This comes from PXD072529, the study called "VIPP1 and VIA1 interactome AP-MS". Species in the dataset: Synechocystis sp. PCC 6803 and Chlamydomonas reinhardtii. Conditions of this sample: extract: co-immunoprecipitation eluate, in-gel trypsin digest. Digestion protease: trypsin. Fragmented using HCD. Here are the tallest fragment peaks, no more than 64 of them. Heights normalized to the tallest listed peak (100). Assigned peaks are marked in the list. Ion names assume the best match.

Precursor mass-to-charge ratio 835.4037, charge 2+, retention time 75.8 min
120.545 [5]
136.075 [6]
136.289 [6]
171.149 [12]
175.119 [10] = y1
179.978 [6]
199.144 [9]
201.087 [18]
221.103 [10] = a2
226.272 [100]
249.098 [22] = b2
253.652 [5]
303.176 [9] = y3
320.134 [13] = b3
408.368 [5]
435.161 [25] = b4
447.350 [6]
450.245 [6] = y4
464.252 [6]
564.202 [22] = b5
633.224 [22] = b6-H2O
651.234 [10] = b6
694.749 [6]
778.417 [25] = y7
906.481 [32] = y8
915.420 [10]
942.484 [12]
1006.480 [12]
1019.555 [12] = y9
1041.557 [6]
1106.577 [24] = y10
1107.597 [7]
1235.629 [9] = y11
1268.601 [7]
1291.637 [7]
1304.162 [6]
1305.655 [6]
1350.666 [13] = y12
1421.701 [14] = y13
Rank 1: [Gln->pyro-Glu]-QHADESLQSLQFGAR
ID confidence: 99%
Mods: cyclisation to pyroglutamate on the N-terminus | Molecular formula: C71H108N22O25 | Precursor error: +4.3 ppm | Share of listed intensity explained: 51% | Bond coverage: 10 of 14 | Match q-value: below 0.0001 | Protein: Kinesin motor domain-containing protein (CHLRE_13g588600v5, A0A2K3D0X3) | Location: 340-354 | Neutral mass: 1668.793 Da